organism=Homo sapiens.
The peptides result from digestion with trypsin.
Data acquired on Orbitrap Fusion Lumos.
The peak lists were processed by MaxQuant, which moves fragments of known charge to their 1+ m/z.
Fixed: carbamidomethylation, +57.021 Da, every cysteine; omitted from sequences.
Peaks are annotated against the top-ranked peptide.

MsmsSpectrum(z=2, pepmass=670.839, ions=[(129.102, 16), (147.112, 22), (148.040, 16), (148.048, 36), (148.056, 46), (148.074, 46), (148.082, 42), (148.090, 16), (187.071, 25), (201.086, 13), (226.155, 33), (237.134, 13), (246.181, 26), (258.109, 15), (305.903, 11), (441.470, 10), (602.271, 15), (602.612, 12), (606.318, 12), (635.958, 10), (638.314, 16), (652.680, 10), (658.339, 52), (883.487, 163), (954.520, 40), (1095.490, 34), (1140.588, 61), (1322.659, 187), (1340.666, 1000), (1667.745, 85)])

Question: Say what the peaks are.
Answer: y(1) +K = 147.112 | y(2) +V = 246.181 | y(6) = 658.339 | y(8) +PK = 883.487 | y(9) +A = 954.520 | y(11) +GE = 1140.588 | y(12)++ +A = 606.318 | b(2) +EA = 201.086 | b(3) +G = 258.109 | b(11) = 1095.490 | y(1)-H2O = 129.102 | p = 1340.666 | PKPGEE internal = 638.314

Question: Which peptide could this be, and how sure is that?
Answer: EAGEAPKPGEEVK (almost certain, 99%)

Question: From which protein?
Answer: PH and SEC7 domain-containing protein 4 (PSD4, Q8NDX1), residues 507 to 519.

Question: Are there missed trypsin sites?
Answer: No.

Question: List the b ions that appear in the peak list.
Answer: b2, b3 and b11.

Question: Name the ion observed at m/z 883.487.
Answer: The m/z 883.487 peak is y(8), meaning the last 8 residues (PKPGEEVK), charge 1+.